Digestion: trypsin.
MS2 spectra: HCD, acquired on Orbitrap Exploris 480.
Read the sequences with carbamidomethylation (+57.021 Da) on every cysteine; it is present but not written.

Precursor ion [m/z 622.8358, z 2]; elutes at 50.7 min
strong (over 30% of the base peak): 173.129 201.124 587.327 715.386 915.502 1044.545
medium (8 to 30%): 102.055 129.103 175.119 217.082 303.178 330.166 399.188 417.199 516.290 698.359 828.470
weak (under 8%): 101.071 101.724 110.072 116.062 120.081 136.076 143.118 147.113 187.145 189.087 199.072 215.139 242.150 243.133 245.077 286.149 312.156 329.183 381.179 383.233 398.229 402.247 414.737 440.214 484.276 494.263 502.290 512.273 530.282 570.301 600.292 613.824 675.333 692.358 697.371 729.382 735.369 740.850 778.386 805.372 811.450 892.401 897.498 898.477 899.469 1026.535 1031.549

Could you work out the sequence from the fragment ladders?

Taking the precursor at m/z 622.8358 with its charge of 2+, we get a neutral mass of 1243.657 Da.

The y ions, taken from the C-terminus, build up from water plus a proton (19.018):
y1 175.119: +156.101 = R
y2 303.178: +128.059 = Q
y3 402.247: +99.069 = V
y4 516.290: +114.043 = N
y5 587.327: +71.037 = A
y6 715.386: +128.059 = Q
y7 828.470: +113.084 = L/I
y8 915.502: +87.032 = S
y9 1044.545: +129.043 = E
The whole peptide (MH+) lies 200.12 above the last y ion, matching a gap, perhaps L/I + S, or T + V

The b ladder begins at 1.007 (a proton) and is read from the N-terminus:
b2 201.124: +200.117 = a gap, perhaps L/I + S, or T + V
b3 330.166: +129.042 = E
b4 417.199: +87.033 = S
b5 530.282: +113.083 = L/I
b7 729.382: +199.100 = a gap, perhaps A + Q

Together the steps give [200.117]ESLQANVQR, with each open stretch written as its mass. L stands for leucine or isoleucine, which have the same mass.

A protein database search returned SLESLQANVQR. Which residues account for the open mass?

SL weighs 200.116, for the gap of 200.117.
Total: 1243.652 Da calculated, 1243.657 Da from the precursor.

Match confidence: secure
Fragment annotation: imm. Q at 101.071; imm. E at 102.055; a2 at 173.129; y1 at 175.119; int ES-CO at 189.087; int ES-H2O at 199.072; b2 at 201.124; int LE-CO at 215.139; int ES at 217.082; int LQ at 242.150; int LE at 243.133; y2-NH3 at 286.149; y2 at 303.178; b3-H2O at 312.156; int SLQ at 329.183; b3 at 330.166; b4-H2O at 399.188; y3 at 402.247; y7 2+ at 414.737; b4 at 417.199; a5 at 502.290; b5-H2O at 512.273; y4 at 516.290; b5 at 530.282; y5-NH3 at 570.301; y5 at 587.327; parent-H2O 2+ at 613.824; y6-NH3 at 698.359; y6 at 715.386; b7 at 729.382; y7-NH3 at 811.450; y7 at 828.470; y8-H2O at 897.498; y8-NH3 at 898.477; y8 at 915.502; y9-H2O at 1026.535; y9 at 1044.545